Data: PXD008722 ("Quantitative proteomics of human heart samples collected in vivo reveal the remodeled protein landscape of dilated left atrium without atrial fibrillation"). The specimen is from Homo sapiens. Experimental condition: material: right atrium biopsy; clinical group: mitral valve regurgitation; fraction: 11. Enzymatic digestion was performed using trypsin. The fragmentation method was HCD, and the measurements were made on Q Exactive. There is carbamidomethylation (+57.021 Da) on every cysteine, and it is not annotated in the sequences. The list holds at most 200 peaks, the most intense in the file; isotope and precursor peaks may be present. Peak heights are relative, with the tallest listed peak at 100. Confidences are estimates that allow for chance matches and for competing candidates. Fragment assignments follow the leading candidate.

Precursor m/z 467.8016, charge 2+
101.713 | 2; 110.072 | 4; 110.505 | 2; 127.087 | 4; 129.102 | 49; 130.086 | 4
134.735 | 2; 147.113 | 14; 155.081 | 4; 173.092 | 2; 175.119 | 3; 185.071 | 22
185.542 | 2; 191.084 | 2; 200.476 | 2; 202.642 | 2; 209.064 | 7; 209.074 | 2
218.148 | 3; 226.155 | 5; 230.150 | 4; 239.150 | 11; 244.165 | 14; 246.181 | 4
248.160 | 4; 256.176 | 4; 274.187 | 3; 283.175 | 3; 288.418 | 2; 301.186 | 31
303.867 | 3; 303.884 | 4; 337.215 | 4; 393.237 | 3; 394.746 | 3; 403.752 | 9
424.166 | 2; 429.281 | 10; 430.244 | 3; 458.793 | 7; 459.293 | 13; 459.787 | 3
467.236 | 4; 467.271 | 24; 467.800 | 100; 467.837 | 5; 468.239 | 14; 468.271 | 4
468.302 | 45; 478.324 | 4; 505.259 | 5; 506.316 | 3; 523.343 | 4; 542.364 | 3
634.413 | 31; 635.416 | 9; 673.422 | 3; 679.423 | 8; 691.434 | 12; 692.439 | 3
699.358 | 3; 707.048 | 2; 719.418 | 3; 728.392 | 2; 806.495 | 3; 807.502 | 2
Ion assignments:
- y1, 147.113
- y2, 244.165
- y3, 301.186
- y4, 429.281
- y5, 542.364
- y6, 679.423
- b2, 256.176
- b3, 393.237
- b4, 506.316
- b5, 634.413
- b6, 691.434
- b7²⁺, 394.746
- y1-H2O, 129.102
- y1-NH3, 130.086
- y2-H2O, 226.155
- y3-H2O, 283.175
- b2-NH3, 239.150
- b6-H2O, 673.422
- b6-H2O²⁺, 337.215
- a4, 478.324
- precursor-H2O²⁺, 458.793
- precursor²⁺, 467.800
- int GP-CO, 127.087
- int GP, 155.081
- imm(H), 110.072
- b5 iso1, 635.416
- b6 iso1, 692.439
Top candidate: VRHIKGPK 99%
Mods: none; Formula: C42H75N15O9; Calculated mass: 933.5872 Da; Cleavages seen: 6 of 7; Source protein: Translational activator of cytochrome c oxidase 1 (TACO1, Q9BSH4); Protein's organism: Homo sapiens; Observed mass: 933.589 Da